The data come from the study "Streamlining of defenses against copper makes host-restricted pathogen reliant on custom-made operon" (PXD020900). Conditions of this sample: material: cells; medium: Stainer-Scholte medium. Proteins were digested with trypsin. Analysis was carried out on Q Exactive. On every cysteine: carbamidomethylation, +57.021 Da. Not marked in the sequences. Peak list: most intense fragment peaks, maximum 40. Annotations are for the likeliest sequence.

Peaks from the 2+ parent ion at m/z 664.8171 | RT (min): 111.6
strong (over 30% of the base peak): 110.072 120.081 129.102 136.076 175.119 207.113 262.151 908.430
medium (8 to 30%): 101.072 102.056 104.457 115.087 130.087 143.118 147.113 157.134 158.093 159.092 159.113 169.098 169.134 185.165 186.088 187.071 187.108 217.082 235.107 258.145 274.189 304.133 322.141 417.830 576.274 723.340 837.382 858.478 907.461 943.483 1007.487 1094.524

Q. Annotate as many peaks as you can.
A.
ion	m/z
y1 +R	175.12
y2 +S	262.15
y5 +AQD	576.27
y6 +F	723.34
y7 +N	837.38
y8 +A	908.43
y9 +V	1007.49
y10 +S	1094.52
b2 +AY	235.11
b3 +S	322.14
y1-NH3	158.09
b3-H2O	304.13
a2	207.11
internal SV-CO	159.11
internal SV-H2O	169.10
internal AN	186.09
internal SV	187.11
internal SVA	258.15
immonium Q	101.07
immonium F	120.08
immonium Y	136.08

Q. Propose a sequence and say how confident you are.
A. AYSVANFAQDSR
Match confidence: 99%

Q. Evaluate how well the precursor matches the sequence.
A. Error in ppm: +3.0 (calculated m/z 664.8151).

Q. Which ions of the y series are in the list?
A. y1, y2, y5, y6, y7, y8, y9 and y10.

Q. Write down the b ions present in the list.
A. b2 and b3.